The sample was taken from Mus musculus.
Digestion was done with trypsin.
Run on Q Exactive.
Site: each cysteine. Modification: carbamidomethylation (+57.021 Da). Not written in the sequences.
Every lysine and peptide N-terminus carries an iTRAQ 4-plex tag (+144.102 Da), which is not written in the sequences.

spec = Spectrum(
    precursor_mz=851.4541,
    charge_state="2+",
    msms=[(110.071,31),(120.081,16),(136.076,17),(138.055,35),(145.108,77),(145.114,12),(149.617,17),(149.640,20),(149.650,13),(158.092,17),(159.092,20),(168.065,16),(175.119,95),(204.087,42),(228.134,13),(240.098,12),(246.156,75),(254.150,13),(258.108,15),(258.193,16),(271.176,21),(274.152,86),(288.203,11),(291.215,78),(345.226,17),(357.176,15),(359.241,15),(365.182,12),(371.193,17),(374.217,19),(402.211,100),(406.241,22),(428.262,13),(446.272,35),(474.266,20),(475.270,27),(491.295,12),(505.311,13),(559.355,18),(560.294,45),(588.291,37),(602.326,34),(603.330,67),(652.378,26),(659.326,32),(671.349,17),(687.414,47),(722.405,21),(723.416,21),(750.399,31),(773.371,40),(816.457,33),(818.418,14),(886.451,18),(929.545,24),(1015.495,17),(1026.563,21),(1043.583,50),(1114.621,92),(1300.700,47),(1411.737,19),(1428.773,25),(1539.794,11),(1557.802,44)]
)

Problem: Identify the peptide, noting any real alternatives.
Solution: EQWANLEQLSAIR (almost certain)

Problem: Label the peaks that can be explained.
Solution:
145.11 → whole tag
158.09 → y1-NH3
159.09 → Imm-W
175.12 → y1
228.13 → internal NL
240.10 → internal EQ-H2O
246.16 → a1
258.11 → internal EQ
271.18 → y2-NH3
274.15 → b1
288.20 → y2
357.18 → internal NLE
359.24 → y3
371.19 → internal LEQ
374.22 → a2
402.21 → b2
428.26 → y4-H2O
446.27 → y4
559.36 → y5
560.29 → a3
588.29 → b3
659.33 → b4
687.41 → y6
773.37 → b5
816.46 → y7
886.45 → b6
929.55 → y8
1015.50 → b7
1026.56 → y9-NH3
1043.58 → y9
1114.62 → y10
1300.70 → y11
1411.74 → y12-NH3

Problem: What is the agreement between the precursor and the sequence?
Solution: Theory gives m/z 851.4557; the error is then -1.8 ppm.

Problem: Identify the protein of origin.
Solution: Spectrin beta chain, non-erythrocytic 1 (Sptbn1, Q62261), residues 724 to 736.